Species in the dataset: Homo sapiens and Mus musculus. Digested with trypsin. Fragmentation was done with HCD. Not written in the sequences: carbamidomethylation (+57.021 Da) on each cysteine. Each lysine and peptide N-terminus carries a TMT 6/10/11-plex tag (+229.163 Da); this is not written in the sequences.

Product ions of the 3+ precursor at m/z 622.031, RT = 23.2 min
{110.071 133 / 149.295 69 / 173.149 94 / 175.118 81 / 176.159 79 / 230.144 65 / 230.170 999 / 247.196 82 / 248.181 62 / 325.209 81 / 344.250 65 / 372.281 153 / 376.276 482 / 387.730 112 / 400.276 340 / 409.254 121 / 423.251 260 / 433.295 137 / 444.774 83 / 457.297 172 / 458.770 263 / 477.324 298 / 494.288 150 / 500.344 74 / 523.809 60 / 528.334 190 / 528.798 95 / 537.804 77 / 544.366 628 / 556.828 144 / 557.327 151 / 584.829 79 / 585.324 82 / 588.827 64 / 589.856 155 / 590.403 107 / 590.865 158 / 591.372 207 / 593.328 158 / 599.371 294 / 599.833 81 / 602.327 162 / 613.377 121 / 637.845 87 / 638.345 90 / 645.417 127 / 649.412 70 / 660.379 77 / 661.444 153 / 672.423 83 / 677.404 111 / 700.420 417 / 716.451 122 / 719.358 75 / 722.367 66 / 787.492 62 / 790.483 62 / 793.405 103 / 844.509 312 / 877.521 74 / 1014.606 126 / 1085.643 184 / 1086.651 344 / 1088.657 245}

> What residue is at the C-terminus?
Lysine, K.

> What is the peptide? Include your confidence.
RPGHPAAASEALTK
Reliability: 99%
Alternative assignments: none found

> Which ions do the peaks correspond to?
immonium H	110.071
cleaved tag	230.170
y(1)	376.276
b(5)^2	387.730
b(6)^2	423.251
b(7)^2	458.770
y(2)	477.324
b(8)^2	494.288
b(9)-H2O^2	528.798
b(9)^2	537.804
y(3)	590.403
b(10)^2	602.327
b(11)^2	637.845
b(11)^2 iso1	638.345
a(4)	649.412
b(4)-NH3	660.379
y(4)	661.444
b(4)	677.404
y(5)	790.483
y(6)	877.521

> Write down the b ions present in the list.
b4, b5, b6, b7, b8, b9, b10 and b11.

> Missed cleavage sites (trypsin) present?
It has none.

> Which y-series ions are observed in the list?
y1, y2, y3, y4, y5 and y6.

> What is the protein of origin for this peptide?
Ligand dependent nuclear receptor corepressor (Lcor, A0A571BF12, Mus musculus), residues 1617 to 1630.